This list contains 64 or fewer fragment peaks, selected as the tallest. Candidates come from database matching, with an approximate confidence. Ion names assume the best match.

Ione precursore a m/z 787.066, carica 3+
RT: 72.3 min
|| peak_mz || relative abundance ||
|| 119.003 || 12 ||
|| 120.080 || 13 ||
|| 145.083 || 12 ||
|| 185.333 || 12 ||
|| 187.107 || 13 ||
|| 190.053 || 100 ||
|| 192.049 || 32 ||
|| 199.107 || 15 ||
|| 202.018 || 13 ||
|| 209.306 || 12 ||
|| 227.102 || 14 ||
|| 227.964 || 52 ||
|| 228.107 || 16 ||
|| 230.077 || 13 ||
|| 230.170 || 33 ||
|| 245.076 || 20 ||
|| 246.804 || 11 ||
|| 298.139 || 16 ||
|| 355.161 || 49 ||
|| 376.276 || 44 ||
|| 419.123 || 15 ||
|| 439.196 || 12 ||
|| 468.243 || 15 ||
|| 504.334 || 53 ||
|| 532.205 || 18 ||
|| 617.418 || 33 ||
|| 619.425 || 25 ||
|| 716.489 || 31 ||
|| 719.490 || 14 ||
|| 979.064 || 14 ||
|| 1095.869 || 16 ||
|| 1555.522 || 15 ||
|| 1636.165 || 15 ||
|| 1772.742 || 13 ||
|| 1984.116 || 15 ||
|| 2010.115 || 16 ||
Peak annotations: y1 (376.276), y2 (504.334), y3 (617.418), y4 (716.489), b1 (190.053), b3 (419.123), b4 (532.205), int(PEQ) (355.161), int(PEQI) (468.243), intact tag (230.170)
Possible identities:
1. (+42.01)-M(+15.99)DNIDEDLTPEQIAVLQK(+229.16) (90%)
Modifications: acetylation on the N-terminus, oxidation on M1 and a TMT 6/10/11-plex tag on K18
Chemical formula: C98[13C]4H168N23[15N]O37S
Theoretical neutral mass: 2358.1827 Da
Matched intensity: 47%
Cleavages seen: 7 of 17
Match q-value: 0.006
Organism: Drosophila melanogaster
Order taken from the database: D2-N3, D5-A14

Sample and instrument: organism=Drosophila melanogaster. Recorded for this sample: material: embryos; time: 18-24 h after egg laying; extract: anti-HA immunoprecipitation; mixed conditions: BRWD3-HA IP and Oregon-R control IP, 3 replicates each. Enzyme used for proteolysis: trypsin. MS instrument: Orbitrap Fusion | fragmentation: HCD.